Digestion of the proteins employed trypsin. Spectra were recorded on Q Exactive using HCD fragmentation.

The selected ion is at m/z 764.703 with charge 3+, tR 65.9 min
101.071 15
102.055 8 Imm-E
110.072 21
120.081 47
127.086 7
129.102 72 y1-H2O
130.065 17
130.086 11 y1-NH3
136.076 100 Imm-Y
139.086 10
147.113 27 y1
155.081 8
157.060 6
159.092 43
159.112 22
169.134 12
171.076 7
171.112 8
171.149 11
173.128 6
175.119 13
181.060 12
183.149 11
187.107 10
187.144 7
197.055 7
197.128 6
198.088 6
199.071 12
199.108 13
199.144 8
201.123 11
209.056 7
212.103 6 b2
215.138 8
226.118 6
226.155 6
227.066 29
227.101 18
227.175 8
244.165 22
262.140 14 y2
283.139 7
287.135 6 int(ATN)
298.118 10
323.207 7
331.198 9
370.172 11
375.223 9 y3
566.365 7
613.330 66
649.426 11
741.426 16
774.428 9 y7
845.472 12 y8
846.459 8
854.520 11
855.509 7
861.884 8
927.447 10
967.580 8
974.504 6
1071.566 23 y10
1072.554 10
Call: [+57.0215]-GPMIMSGYVNNPEATNALIDK
Confidence: 30%
Close rivals: something else (prob. 70%)